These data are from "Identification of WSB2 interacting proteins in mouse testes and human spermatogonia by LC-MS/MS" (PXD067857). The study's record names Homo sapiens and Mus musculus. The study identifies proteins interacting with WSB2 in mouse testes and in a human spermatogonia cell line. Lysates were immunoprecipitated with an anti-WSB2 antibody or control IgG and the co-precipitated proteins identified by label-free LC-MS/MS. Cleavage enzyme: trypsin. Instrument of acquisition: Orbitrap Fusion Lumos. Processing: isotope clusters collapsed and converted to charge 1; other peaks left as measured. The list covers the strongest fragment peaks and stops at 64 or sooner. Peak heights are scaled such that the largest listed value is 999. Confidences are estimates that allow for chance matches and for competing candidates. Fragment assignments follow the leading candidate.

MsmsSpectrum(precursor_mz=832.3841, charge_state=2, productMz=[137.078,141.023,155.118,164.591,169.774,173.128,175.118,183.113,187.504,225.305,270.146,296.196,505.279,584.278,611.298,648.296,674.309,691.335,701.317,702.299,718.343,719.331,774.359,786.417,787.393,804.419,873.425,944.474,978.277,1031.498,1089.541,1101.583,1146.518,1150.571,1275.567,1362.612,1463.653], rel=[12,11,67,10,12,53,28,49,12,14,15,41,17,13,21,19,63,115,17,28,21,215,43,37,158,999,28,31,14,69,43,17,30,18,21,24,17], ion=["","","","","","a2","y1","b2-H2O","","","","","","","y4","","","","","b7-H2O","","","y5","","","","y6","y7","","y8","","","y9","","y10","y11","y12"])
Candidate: SLTSEDSAVYYC(pam)VR
Confidence: 70%
Alternative assignments: other 30%